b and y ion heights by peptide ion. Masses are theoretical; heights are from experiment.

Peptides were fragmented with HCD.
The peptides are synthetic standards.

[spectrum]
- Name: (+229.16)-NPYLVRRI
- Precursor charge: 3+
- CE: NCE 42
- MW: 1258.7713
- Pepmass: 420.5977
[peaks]
272.190|1 "y4(2+)"
288.203|4 "y2"
344.213|100 "b1"
441.266|6 "b2"
458.790|5 "y7(2+)"
486.795|1 "b6(2+)"
543.373|2 "y4"
604.329|6 "b3"
717.413|1 "b4"

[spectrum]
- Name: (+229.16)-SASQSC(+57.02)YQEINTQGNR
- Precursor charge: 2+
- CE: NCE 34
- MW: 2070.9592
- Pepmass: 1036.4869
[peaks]
175.119|58 "y1"
289.162|6 "y2"
317.202|84 "b1"
346.183|49 "y3"
388.239|94 "b2"
474.242|38 "y4"
475.271|71 "b3"
575.290|33 "y5"
603.330|100 "b4"
689.333|84 "y6"
690.362|59 "b5"
802.417|82 "y7"
850.393|51 "b6"
931.459|56 "y8"
1013.456|58 "b7"
1059.518|39 "y9"
1141.515|52 "b8"
1222.581|30 "y10"
1270.557|69 "b9"
1382.612|29 "y11"
1383.641|61 "b10"
1469.644|36 "y12"
1497.684|16 "b11"
1597.702|9 "y13"
1598.732|16 "b12"
1684.734|24 "y14"
1897.855|9 "b15"

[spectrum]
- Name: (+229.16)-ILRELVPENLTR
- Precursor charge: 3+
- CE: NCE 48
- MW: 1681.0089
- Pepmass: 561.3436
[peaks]
175.119|100 "y1"
276.167|17 "y2"
306.723|47 "b3(2+)"
343.254|66 "b1"
365.198|7 "y6(2+)"
371.245|52 "b4(2+)"
389.251|11 "y3"
427.787|34 "b5(2+)"
456.338|37 "b2"
477.321|51 "b6(2+)"
503.294|45 "y4"
525.847|11 "b7(2+)"
590.369|36 "b8(2+)"
612.439|3 "b3"
632.336|22 "y5"
647.390|22 "b9(2+)"
729.389|74 "y6"
741.482|5 "b4"
828.457|11 "y7"
854.566|8 "b5"
941.541|9 "y8"
953.635|7 "b6"
1070.584|7 "y9"
1179.730|3 "b8"
1293.773|2 "b9"

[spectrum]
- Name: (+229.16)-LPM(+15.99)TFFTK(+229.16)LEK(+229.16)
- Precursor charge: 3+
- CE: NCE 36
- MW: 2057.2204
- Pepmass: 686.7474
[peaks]
343.254|100 "b1"
376.276|16 "y1"
440.307|1 "b2"
488.334|10 "y4(2+)"
505.318|11 "y2"
538.858|10 "y5(2+)"
612.392|10 "y6(2+)"
618.402|12 "y3"
685.926|31 "y7(2+)"
688.390|1 "b4"
720.920|2 "b8(2+)"
736.450|12 "y8(2+)"
777.462|1 "b9(2+)"
835.459|1 "b5"
841.983|2 "b10(2+)"
858.494|29 "y10(2+)"
975.660|2 "y4"
1076.708|4 "y5"
1223.776|4 "y6"

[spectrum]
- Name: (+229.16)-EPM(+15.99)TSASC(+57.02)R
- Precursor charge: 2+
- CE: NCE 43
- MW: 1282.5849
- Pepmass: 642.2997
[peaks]
175.119|30 "y1"
335.150|7 "y2"
359.213|100 "b1"
456.266|8 "b2"
493.219|11 "y4"
580.251|57 "y5"
603.301|4 "b3"
681.298|17 "y6"
925.387|3 "y8"

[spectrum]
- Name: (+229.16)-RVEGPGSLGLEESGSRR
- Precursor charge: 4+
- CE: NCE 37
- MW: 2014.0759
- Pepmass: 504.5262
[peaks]
175.119|19 "y1"
193.639|4 "b1(2+)"
281.656|44 "y5(2+)"
307.695|15 "b3(2+)"
336.206|7 "b4(2+)"
346.178|26 "y6(2+)"
410.699|4 "y7(2+)"
413.243|4 "b6(2+)"
448.900|7 "y13(3+)"
456.759|26 "b7(2+)"
467.241|4 "y8(2+)"
475.274|4 "y4"
495.752|30 "y9(2+)"
513.301|15 "b8(2+)"
541.811|100 "b9(2+)"
552.294|11 "y10(2+)"
562.306|7 "y5"
595.810|11 "y11(2+)"
598.353|33 "b10(2+)"
614.329|7 "b16(3+)"
624.321|26 "y12(2+)"
662.875|33 "b11(2+)"
672.847|11 "y13(2+)"
691.348|4 "y6"
701.358|15 "y14(2+)"
727.396|11 "b12(2+)"
1082.616|7 "b9"

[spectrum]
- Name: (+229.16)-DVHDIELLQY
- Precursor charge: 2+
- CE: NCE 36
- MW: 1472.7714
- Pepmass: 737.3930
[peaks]
182.081|3 "y1"
310.140|3 "y2"
345.197|8 "b1"
405.221|26 "b5(2+)"
444.266|10 "b2"
469.743|100 "b6(2+)"
526.285|17 "b7(2+)"
581.324|12 "b3"
696.351|41 "b4"
809.435|11 "b5"
938.478|29 "b6"
1051.562|10 "b7"
1164.646|2 "b8"

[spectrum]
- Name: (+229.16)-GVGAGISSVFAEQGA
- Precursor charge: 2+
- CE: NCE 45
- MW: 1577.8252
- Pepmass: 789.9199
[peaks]
147.076|10 "y2"
275.135|3 "y3"
287.192|13 "b1"
386.260|14 "b2"
443.282|17 "b3"
514.319|26 "b4"
571.340|100 "b5"
684.424|28 "b6"
771.456|21 "b7"
858.488|26 "b8"
957.557|8 "b9"
1104.625|2 "b10"

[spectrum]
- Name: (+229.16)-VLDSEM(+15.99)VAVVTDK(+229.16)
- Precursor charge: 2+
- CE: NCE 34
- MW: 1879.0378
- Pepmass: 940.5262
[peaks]
329.239|47 "b1"
376.276|100 "y1"
442.323|24 "b2"
491.303|15 "y2"
557.350|75 "b3"
592.350|32 "y3"
644.382|10 "b4"
691.419|29 "y4"
773.424|21 "b5"
790.487|14 "y5"
861.524|22 "y6"
920.460|8 "b6"
960.593|8 "y7"
1019.528|6 "b7"
1090.565|5 "b8"
1189.634|6 "b9"
1288.702|3 "b10"
1323.703|4 "y10"
1551.814|3 "y12"

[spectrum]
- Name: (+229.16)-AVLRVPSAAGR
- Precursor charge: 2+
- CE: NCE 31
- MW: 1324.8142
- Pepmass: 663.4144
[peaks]
175.119|100 "y1"
232.140|7 "y2"
301.207|41 "b1"
303.178|7 "y3"
374.215|7 "y4"
400.276|30 "b2"
461.247|5 "y5"
463.780|9 "y9(2+)"
512.329|9 "b8(2+)"
513.314|9 "y10(2+)"
513.360|9 "b3"
547.848|9 "b9(2+)"
558.299|36 "y6"
576.359|27 "b10(2+)"
657.368|36 "y7"
669.461|16 "b4"

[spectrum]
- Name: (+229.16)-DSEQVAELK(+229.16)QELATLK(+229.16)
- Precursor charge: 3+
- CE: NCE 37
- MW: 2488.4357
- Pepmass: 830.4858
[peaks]
345.197|53 "b1"
376.276|81 "y1"
432.229|18 "b2"
489.360|37 "y2"
561.272|44 "b3"
590.407|58 "y3"
661.445|65 "y4"
689.330|68 "b4"
694.948|36 "y8(2+)"
729.914|69 "b9(2+)"
751.490|51 "y9(2+)"
774.529|57 "y5"
788.399|52 "b5"
793.943|47 "b10(2+)"
816.011|18 "y10(2+)"
851.529|52 "y11(2+)"
858.464|100 "b11(2+)"
859.436|48 "b6"
901.064|31 "y12(2+)"
903.571|37 "y6"
915.006|51 "b12(2+)"
950.525|52 "b13(2+)"
965.093|20 "y13(2+)"
988.478|55 "b7"
1001.049|32 "b14(2+)"
1029.614|9 "y14(2+)"
1031.630|40 "y7"
1057.591|16 "b15(2+)"
1073.130|37 "y15(2+)"
1101.562|23 "b8"
1388.888|9 "y8"
1458.820|5 "b9"
1631.014|3 "y10"
1702.052|3 "y11"
1715.922|2 "b11"
1829.006|2 "b12"

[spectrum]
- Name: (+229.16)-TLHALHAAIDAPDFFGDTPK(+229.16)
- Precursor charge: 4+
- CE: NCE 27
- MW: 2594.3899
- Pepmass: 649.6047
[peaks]
237.168|25 "y2(2+)"
287.692|5 "y3(2+)"
326.703|1 "b4(2+)"
376.276|17 "y1"
424.914|3 "b10(3+)"
444.302|1 "b2"
447.250|2 "y6(2+)"
448.593|2 "b11(3+)"
451.774|10 "b6(2+)"
473.328|100 "y2"
487.293|15 "b7(2+)"
519.286|6 "b13(3+)"
522.811|22 "b8(2+)"
574.376|14 "y3"
579.353|14 "b9(2+)"
581.361|2 "b3"
636.867|42 "b10(2+)"
652.398|3 "b4"
672.385|60 "b11(2+)"
689.403|8 "y4"
708.363|2 "b18(3+)"
720.912|2 "b12(2+)"
746.425|24 "y5"
765.482|6 "b5"
778.425|70 "b13(2+)"
851.959|26 "b14(2+)"
893.493|2 "y6"
902.541|2 "b6"
925.494|3 "b15(2+)"
954.004|2 "b16(2+)"
973.578|2 "b7"
1011.518|3 "b17(2+)"
1272.726|2 "b10"

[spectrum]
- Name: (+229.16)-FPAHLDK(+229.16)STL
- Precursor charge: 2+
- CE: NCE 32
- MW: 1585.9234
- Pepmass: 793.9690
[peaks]
377.239|100 "b1"
474.291|5 "b2"
521.808|11 "y7(2+)"
545.328|8 "b3"
605.853|50 "y9(2+)"
634.382|12 "b7(2+)"
677.440|47 "y4"
677.898|10 "b8(2+)"
682.387|15 "b4"
728.422|14 "b9(2+)"
792.466|19 "y5"
795.471|10 "b5"
905.551|15 "y6"
910.498|27 "b6"
1042.609|15 "y7"
1113.646|6 "y8"
1210.699|77 "y9"

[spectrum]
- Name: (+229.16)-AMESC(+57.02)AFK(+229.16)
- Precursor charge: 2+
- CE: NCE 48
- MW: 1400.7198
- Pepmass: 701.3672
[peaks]
301.207|100 "b1"
376.276|41 "y1"
432.248|43 "b2"
523.344|19 "y2"
561.290|44 "b3"
594.381|12 "y3"
648.322|18 "b4"
754.412|4 "y4"
808.353|22 "b5"
841.444|6 "y5"
879.390|8 "b6"
970.487|2 "y6"